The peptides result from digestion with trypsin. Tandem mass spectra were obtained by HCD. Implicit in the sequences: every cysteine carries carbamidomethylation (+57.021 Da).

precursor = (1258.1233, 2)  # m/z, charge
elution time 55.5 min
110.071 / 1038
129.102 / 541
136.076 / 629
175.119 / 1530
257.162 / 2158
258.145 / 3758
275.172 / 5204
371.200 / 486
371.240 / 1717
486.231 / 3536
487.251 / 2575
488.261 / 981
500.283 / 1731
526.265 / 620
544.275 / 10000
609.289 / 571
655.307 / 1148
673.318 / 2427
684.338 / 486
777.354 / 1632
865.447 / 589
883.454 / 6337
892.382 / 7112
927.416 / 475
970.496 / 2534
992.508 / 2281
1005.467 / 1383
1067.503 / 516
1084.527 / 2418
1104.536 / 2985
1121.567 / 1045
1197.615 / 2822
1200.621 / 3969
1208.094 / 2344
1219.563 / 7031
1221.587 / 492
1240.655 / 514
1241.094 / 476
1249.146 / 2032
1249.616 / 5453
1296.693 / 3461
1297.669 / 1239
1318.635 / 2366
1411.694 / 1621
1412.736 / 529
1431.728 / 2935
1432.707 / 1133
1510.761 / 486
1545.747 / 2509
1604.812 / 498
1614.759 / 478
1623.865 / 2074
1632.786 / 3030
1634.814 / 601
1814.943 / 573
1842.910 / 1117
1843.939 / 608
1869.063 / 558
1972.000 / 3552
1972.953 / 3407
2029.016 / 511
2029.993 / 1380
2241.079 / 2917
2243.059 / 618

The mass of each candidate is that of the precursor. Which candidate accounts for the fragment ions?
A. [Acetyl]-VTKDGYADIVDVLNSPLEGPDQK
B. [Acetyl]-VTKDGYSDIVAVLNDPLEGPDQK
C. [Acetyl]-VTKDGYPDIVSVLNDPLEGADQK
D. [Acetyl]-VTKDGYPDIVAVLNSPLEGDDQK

(A)

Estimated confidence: probable
Explained peaks:
129.102 → y1-H2O
136.076 → immonium Y
257.162 → y2-H2O
258.145 → y2-NH3
275.172 → y2
487.251 → y4
526.265 → y5-H2O
544.275 → y5
609.289 → internal-PLEGPD
655.307 → y6-H2O
673.318 → y6
865.447 → b16++
883.454 → y8
970.496 → y9
1067.503 → y10-NH3
1084.527 → y10
1104.536 → b10
1197.615 → y11
1219.563 → b11
1249.146 → precursor-H2O++
1249.616 → precursor-NH3++
1296.693 → y12
1318.635 → b12
1411.694 → y13
1431.728 → b13
1510.761 → y14
1604.812 → a15
1623.865 → y15
1632.786 → b15
1972.000 → b18
1972.953 → y18
2029.016 → b19
2029.993 → y19
2241.079 → b21